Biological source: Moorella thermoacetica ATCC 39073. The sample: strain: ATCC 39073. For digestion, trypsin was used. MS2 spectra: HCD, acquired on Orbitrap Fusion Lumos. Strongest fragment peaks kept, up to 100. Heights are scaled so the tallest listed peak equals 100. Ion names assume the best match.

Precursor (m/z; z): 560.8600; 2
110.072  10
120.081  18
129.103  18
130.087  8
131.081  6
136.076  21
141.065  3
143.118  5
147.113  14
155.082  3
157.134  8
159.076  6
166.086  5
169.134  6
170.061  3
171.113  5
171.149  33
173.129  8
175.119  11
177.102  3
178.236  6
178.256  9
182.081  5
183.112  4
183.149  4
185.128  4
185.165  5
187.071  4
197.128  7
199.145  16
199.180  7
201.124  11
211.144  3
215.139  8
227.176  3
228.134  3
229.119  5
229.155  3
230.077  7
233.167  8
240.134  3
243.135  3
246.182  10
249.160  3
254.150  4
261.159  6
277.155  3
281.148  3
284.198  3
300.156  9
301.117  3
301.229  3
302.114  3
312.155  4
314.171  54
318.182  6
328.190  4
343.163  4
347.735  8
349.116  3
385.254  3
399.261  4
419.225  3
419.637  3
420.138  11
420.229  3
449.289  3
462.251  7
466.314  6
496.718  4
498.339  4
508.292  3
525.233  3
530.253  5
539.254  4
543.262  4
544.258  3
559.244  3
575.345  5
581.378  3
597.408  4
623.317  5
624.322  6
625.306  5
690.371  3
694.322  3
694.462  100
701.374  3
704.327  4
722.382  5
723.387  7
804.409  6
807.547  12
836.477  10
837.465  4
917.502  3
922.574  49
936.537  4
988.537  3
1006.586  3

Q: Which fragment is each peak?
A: 171.149 = a2 | 199.145 = b2 | 211.144 = y2-H2O | 229.155 = y2 | 314.171 = b3 | 328.190 = internal VDL | 347.735 = y6^2+ | 385.254 = y3 | 466.314 = internal PVLR | 498.339 = y4 | 597.408 = y5 | 694.462 = y6 | 807.547 = y7 | 922.574 = y8

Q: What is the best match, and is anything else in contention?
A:
* VVDLPVLRPL (prob. 99%)

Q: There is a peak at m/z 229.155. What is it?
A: The peak at m/z 229.155 is the ion y2, which here means the last 2 residues (PL), charge 1+.

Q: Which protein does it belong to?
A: Probable tRNA sulfurtransferase (thiI, Q2RM06), residues 303 to 312; number of other genes with the same peptide: 1.